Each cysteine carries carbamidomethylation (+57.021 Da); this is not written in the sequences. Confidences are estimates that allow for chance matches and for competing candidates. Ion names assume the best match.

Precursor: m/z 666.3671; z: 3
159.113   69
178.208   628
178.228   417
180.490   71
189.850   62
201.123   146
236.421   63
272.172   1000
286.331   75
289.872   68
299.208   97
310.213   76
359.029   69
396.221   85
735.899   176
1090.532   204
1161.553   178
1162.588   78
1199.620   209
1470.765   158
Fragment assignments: 272.172 [y2 +PR]; 1090.532 [y9]; 1161.553 [y10 +A]; 1470.765 [y13 +PVL]; 735.899 [y13(2+)]; 201.123 [b2 +IS]; 396.221 [b5-18]; 310.213 [int. LPV]
Match: ISVGGLPVLASMTK[GG]AADPR
Reliability: highly likely, 90%
Modifications: a diglycine remnant of ubiquitin on K14
Chemical formula: C86H149N25O27S
Calculated monoisotopic mass: 1996.0775 Da
Backbone bonds with an ion: 5 of 18
Protein match: Soluble calcium-activated nucleotidase 1 (CANT1, Q8WVQ1)
Taxon: Homo sapiens
Observed mass: 1996.079 Da

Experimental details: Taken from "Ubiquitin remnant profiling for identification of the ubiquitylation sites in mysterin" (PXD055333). The sample was prepared from Homo sapiens. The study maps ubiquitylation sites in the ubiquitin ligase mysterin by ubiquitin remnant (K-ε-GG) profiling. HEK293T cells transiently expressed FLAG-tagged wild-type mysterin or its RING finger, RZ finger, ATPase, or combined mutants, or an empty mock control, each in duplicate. Sample conditions: strain: HEK293T; material: cells; genotype: mysterin ATPase mutant (K2426A/K2775A) overexpression; extract: K-ε-GG ubiquitin remnant peptide enrichment. Digestion enzyme: trypsin. The instrument was Orbitrap Fusion Lumos, and the fragmentation method was HCD.